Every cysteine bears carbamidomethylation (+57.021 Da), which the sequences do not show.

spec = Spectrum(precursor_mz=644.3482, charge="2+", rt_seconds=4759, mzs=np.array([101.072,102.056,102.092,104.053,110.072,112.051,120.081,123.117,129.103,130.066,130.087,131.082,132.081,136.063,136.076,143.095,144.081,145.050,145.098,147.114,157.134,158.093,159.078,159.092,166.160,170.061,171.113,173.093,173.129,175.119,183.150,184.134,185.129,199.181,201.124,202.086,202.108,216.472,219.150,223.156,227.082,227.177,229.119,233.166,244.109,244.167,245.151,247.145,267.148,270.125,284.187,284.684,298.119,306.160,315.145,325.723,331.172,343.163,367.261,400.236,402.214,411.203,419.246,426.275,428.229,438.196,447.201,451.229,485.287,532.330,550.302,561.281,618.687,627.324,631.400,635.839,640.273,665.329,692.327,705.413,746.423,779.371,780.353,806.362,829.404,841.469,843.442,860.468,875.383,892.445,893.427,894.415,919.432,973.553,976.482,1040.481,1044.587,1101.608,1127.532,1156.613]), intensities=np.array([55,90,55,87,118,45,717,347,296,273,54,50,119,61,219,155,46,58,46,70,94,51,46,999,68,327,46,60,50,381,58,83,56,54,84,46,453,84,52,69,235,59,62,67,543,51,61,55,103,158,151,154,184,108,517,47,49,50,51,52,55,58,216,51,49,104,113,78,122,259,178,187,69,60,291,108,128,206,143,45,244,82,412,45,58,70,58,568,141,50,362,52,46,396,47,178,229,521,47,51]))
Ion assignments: 104.053 -> immonium M, 158.093 -> y1-NH3, 159.092 -> immonium W, 175.119 -> y1, 244.109 -> b2, 306.160 -> y2, 315.145 -> b3, 343.163 -> int(LND), 400.236 -> a4, 402.214 -> y3-NH3, 419.246 -> y3, 428.229 -> b4, 532.330 -> y4, 631.400 -> y5, 635.839 -> p-NH3^2, 640.273 -> b6-NH3, 746.423 -> y6, 843.442 -> y7-NH3, 860.468 -> y7, 973.553 -> y8, 1044.587 -> y9, 1101.608 -> y10
Call: WGALNDVILMR
How sure: almost certain, 99%
Runners-up: n/a
Modifications: none; Chemical formula: C58H94N16O15S; Monoisotopic mass: 1286.6805 Da; Explained intensity: 39%; Bonds covered: 10 of 10; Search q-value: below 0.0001; From protein: RNA-binding protein, putative (Esi_0208_0011, D7FQT7); Organism: Ectocarpus siliculosus; Order taken from the database: none

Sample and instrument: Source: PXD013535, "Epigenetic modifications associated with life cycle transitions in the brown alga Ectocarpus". This one is from Ectocarpus siliculosus. Sample details: strain: Ec32; material: histones from isolated nuclei; extract: acid-extracted histones, SDS-PAGE gel band, protease digest. The peptides come from proteins digested with trypsin. MS2 spectra: HCD, acquired on Q Exactive HF-X.